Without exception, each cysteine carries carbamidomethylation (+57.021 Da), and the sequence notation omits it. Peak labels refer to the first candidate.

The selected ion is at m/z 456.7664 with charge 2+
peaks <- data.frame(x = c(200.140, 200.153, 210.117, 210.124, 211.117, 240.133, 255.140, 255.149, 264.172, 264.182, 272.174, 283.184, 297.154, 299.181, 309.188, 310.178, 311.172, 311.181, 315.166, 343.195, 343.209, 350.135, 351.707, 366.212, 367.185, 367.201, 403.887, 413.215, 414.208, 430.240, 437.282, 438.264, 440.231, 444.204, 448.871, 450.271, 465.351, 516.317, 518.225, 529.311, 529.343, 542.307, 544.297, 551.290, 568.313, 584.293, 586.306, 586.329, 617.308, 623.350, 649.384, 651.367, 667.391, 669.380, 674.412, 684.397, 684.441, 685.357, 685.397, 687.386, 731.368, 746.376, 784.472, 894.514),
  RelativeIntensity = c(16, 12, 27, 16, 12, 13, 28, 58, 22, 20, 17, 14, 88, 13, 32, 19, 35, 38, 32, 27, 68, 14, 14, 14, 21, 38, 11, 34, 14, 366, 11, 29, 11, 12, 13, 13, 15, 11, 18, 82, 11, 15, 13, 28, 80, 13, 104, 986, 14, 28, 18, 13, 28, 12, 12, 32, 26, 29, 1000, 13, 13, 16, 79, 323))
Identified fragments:
  272.174 y2 +PR
  343.209 y3 +A
  430.240 y4 +S
  529.311 y5 +V
  586.329 y6 +G
  685.397 y7 +V
  784.472 y8 +V
  255.149 y2-NH3
  413.215 y4-NH3
  568.313 y6-H2O
  667.391 y7-H2O
  210.124 b2-H2O
  309.188 b3-H2O
  310.178 b3-NH3
  366.212 b4-H2O
  367.201 b4-NH3
  623.350 b7-H2O
  200.140 a2
  315.166 int GVSA
  343.195 int VGVS
Interpretation: QVVGVSAPR [near certain]
PTMs: none; Chemical formula: C39H69N13O12

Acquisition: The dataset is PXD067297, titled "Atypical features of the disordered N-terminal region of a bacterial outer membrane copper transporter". Sampled organism(s): Caulobacter vibrioides NA1000. Periplasmic/OM extraction with Zwittergent, FASP digestion with trypsin or trypsin/Glu-C, nanoElute C18 column, timsTOF Pro PASEF, Mascot search. The sample was digested using trypsin. The instrument in this experiment was timsTOF Pro.